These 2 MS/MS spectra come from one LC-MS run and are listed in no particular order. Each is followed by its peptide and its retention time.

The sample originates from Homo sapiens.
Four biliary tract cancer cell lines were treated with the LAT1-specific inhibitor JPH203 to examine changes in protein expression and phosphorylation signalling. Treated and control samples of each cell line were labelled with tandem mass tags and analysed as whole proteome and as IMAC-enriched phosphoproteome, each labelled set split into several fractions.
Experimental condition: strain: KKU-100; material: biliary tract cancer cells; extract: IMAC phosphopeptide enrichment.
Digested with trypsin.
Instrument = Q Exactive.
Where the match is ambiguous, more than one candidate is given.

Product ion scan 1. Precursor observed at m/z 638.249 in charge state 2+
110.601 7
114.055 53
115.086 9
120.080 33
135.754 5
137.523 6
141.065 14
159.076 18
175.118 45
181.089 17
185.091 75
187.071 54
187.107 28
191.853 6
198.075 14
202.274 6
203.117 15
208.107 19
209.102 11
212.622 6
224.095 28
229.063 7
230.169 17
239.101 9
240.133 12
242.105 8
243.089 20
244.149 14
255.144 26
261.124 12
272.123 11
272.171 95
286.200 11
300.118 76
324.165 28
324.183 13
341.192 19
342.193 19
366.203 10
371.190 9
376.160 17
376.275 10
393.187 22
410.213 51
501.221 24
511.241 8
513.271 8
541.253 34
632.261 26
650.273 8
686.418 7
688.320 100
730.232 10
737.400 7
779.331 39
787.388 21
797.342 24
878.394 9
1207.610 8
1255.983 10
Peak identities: [(175.118, "y(1) +R"), (272.171, "y(2) +P"), (730.232, "y(5) +MC[+57.0215]S[+79.9663]"), (114.055, "b(1) +[+42.0106]-A"), (185.091, "b(2) +A"), (300.118, "b(3) +D"), (255.144, "y(2)-17"), (341.192, "y(3)-98"), (501.221, "y(4)-98"), (632.261, "y(5)-98"), (779.331, "y(6)-98"), (878.394, "y(7)-98"), (272.123, "a(3)"), (159.076, "int. AD-28"), (187.071, "int. AD"), (120.080, "immonium F")]
Suggested sequence: [+42.0106]-AADVFMC[+57.0215]S[+79.9663]PR (prob. 0.99)
Elution time: 71.0 minutes

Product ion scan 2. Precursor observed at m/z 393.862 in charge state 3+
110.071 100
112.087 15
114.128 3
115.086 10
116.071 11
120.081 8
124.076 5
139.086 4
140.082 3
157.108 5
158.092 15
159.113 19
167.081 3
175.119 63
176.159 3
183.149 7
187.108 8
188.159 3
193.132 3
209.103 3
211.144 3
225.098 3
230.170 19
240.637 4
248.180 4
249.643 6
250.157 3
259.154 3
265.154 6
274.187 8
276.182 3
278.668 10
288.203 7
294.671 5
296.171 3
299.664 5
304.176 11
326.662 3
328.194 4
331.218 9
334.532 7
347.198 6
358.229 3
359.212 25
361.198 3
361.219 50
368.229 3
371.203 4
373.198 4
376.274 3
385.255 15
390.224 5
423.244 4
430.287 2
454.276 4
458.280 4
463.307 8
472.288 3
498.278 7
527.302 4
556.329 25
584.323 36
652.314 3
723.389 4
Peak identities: [(175.119, "y(1) +R"), (274.187, "y(2) +V"), (361.219, "y(3) +S"), (498.278, "y(4) +H"), (249.643, "y(4)^2"), (359.212, "b(1) +[+229.1629]-E"), (458.280, "b(2) +V"), (157.108, "y(1)-18"), (158.092, "y(1)-17"), (240.637, "y(4)-18^2"), (723.389, "y(7)-98"), (527.302, "b(3)-98"), (584.323, "b(4)-98"), (331.218, "a(1)"), (430.287, "a(2)"), (159.113, "int. SV-28"), (187.108, "int. SV"), (225.098, "int. HS"), (110.071, "immonium H"), (112.087, "immonium R-17"), (230.170, "cleaved tag")]
Suggested sequence: [+229.1629]-EVS[+79.9663]GHSVR (prob. 0.99)
Elution time: 29.5 minutes